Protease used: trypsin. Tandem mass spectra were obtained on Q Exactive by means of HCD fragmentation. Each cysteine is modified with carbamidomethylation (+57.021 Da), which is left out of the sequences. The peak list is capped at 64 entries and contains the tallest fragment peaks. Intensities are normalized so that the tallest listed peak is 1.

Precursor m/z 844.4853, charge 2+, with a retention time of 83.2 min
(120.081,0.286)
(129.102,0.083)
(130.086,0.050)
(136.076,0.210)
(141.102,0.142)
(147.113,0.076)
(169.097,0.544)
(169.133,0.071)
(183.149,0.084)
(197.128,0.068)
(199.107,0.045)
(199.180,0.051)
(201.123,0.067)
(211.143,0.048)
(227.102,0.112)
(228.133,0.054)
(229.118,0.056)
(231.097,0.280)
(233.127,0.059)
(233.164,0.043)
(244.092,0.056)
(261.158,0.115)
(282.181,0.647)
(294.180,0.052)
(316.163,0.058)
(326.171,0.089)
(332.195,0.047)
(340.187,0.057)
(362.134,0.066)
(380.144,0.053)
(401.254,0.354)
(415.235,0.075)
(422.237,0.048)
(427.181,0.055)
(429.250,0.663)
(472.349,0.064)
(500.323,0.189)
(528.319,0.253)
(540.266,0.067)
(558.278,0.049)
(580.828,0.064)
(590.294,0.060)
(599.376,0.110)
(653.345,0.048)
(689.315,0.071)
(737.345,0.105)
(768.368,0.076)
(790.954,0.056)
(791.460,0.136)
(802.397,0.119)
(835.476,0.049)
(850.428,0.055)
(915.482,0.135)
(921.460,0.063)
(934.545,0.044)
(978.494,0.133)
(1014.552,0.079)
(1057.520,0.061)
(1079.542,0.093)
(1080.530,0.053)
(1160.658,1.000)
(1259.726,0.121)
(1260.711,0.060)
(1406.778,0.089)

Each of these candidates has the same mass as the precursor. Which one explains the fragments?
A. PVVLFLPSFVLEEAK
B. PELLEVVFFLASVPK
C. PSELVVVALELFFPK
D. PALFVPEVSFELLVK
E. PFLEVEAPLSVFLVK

Answer: D

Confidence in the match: 99%
Identified fragments:
y10+ 1160.658
b4+ 429.250
b3+ 282.181
b2+ 169.097
a4+ 401.254
imm. F 120.081
b5+ 528.319
a5+ 500.323
a2+ 141.102
y11+ 1259.726
int LF 261.158
int PE 227.102
int VPE 326.171
y12+ 1406.778
y1-H2O+ 129.102
y1+ 147.113
int VP-CO 169.133
int PEVSFE 689.315
int VP 197.128
int EV-CO 201.123
y10++ 580.828
y4+ 472.349
int EV 229.118
y1-NH3+ 130.086
int ALF 332.195
int PE-CO 199.107
int LF-CO 233.164